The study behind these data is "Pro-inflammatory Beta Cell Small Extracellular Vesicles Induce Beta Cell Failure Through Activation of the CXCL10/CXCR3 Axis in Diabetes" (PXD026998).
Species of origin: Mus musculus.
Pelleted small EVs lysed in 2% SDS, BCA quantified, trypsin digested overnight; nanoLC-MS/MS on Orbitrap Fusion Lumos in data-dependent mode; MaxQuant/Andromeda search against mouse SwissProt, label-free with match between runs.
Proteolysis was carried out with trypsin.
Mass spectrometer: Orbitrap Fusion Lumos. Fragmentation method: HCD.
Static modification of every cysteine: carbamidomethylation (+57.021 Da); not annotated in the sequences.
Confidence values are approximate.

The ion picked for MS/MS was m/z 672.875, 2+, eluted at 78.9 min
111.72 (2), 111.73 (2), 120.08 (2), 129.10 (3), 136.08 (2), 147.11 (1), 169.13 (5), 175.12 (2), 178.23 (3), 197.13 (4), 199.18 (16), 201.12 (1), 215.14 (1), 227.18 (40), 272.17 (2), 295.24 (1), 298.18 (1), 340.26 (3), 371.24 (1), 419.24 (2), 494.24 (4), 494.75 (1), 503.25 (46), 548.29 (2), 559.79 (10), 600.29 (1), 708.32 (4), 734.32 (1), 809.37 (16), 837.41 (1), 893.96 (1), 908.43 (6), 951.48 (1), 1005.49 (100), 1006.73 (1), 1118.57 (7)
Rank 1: LLIPVTCEFPR, 99%
Formula: C62H101N15O16S
Theoretical neutral mass: 1343.7271 Da
Backbone bonds with an ion: 9 of 10
Protein: Oncoprotein-induced transcript 3 protein (Oit3, Q8R4V5)
Protein positions: 350-360
Species: Mus musculus
Fragment annotation: 120.08 [imm(F)], 169.13 [int PV-CO], 175.12 [y1], 197.13 [int PV], 199.18 [a2], 201.12 [int VT], 227.18 [b2], 272.17 [y2], 298.18 [int PVT], 340.26 [b3], 419.24 [y3], 494.24 [y8-H2O 2+], 503.25 [y8 2+], 548.29 [y4], 559.79 [y9 2+], 708.32 [y5], 734.32 [int PVTCEF], 809.37 [y6], 908.43 [y7], 1005.49 [y8], 1118.57 [y9]